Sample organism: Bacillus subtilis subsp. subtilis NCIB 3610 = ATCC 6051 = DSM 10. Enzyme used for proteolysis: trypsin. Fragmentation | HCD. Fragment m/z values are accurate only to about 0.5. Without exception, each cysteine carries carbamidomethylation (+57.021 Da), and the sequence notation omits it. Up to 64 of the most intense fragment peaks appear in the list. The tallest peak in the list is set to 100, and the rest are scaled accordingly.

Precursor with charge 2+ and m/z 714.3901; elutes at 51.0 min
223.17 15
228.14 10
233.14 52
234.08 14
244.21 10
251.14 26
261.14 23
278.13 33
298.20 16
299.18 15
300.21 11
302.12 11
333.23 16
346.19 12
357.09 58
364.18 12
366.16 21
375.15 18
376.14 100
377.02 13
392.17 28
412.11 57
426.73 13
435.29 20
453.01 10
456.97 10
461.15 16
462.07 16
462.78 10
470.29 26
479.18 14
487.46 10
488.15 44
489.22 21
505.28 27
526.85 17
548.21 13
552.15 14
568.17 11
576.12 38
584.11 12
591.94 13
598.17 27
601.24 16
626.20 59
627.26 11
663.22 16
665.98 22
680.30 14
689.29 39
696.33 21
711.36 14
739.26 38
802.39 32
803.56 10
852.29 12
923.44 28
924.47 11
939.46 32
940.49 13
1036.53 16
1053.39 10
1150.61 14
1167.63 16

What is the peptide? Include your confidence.
#1 PYDLHILALNMK (prob. 0.99)

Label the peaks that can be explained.
b3 376.14 | b5 626.20 | a2 233.14 | y6 689.29 | b6 739.26 | y5 576.12 | y2 278.13 | y8 939.46 | y7 802.39 | y3 392.17 | b8 923.44 | a5 598.17 | y4 505.28 | y8²⁺ 470.29 | b2 261.14 | y11²⁺ 665.98 | b4 489.22 | y3-NH3 375.15 | y9²⁺ 526.85 | b9 1036.53 | y10 1167.63 | a4 461.15 | a6 711.36 | b10 1150.61 | y8 isotope 940.49 | b3 isotope 377.02 | b7 852.29 | b5 isotope 627.26 | b8 isotope 924.47 | y7 isotope 803.56

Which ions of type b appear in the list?
b2, b3, b4, b5, b6, b7, b8, b9 and b10.

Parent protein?
Proline--tRNA ligase (proS, O31755), residues 470 to 481.